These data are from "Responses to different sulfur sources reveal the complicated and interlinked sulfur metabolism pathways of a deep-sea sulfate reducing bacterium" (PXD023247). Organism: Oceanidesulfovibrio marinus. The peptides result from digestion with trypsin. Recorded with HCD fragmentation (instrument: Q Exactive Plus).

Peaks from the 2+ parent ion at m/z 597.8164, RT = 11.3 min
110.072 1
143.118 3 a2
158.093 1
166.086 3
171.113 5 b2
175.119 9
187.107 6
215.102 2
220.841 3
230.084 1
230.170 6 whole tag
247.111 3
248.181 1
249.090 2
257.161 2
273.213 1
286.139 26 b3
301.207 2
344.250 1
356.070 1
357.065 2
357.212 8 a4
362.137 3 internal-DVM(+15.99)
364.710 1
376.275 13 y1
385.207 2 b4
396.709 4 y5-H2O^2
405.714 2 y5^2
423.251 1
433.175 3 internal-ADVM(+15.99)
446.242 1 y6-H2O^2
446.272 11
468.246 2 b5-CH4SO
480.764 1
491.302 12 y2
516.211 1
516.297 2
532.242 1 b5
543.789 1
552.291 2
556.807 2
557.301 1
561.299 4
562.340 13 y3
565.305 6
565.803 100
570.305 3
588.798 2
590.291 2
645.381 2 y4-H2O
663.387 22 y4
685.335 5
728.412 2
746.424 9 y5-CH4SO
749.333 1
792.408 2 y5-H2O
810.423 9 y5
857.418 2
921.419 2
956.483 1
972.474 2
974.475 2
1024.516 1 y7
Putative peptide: VADVM(+15.99)TADK(+229.16) (99%)
PTMs: oxidation on M5 and a TMT 6/10/11-plex tag on K9
Chemical formula: C47[13C]4H88N11[15N]O18S
Calculated mass: 1193.6165 Da
Error: +1.5 ppm
Intensity explained: 42%
Bond coverage: 7 of 8
Precursor neutral mass: 1193.618 Da
Order not fixed by the main ion series: V1-A2